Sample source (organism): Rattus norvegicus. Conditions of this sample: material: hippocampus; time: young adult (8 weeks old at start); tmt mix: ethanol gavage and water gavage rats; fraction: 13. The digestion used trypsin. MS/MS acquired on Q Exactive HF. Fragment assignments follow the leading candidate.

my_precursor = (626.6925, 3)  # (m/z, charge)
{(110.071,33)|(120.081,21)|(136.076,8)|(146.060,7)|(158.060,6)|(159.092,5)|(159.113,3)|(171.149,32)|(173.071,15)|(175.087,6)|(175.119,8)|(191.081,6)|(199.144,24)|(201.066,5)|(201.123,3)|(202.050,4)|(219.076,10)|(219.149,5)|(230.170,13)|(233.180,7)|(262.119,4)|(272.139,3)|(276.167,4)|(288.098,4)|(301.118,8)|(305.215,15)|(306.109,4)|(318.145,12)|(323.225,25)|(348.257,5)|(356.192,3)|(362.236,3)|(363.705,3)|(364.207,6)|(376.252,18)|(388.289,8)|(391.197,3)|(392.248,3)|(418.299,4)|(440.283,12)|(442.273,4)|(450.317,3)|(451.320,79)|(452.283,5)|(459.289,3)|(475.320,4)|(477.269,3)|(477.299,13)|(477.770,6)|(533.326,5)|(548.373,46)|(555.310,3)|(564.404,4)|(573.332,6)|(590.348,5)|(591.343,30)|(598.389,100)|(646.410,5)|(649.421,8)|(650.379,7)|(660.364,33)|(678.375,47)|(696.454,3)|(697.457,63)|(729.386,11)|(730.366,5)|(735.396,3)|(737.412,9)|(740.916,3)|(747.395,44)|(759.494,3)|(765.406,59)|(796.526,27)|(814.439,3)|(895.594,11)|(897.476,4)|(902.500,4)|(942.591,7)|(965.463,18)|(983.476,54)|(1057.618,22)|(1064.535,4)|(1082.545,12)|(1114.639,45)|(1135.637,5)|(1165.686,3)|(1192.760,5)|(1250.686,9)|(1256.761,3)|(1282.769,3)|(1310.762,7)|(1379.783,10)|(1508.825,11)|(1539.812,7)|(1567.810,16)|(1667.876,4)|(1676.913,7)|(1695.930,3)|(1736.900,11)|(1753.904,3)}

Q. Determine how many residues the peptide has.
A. It has 11 residues.

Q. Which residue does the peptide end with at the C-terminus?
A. The residue is lysine (K).

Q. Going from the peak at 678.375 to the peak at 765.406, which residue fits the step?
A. Subtraction gives 87.031, which matches the residue mass of serine (S) (87.032).

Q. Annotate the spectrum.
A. 451.320 -> y(1) +K(+304.21), 598.389 -> y(2) +F, 697.457 -> y(3) +V, 796.526 -> y(4) +V, 895.594 -> y(5) +V, 376.252 -> b(1) +(+304.21)-A, 477.299 -> b(2) +T, 591.343 -> b(3) +N, 678.375 -> b(4) +S, 765.406 -> b(5) +S, 983.476 -> b(6) +W(+31.99), 1082.545 -> b(7) +V, 459.289 -> b(2)-H2O, 573.332 -> b(3)-H2O, 660.364 -> b(4)-H2O, 747.395 -> b(5)-H2O, 965.463 -> b(6)-H2O, 1064.535 -> b(7)-H2O, 348.257 -> a(1), 650.379 -> a(4), 737.412 -> a(5), 171.149 -> VV-CO internal, 199.144 -> VV internal, 288.098 -> SW(+31.99)-H2O internal, 306.109 -> SW(+31.99) internal, 318.145 -> W(+31.99)V internal, 120.081 -> imm(F), 159.092 -> imm(W), 305.215 -> whole tag

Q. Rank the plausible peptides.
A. (+304.21)-ATNSSW(+31.99)VVVFK(+304.21) (90%)

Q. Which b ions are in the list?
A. b1, b2, b3, b4, b5, b6 and b7.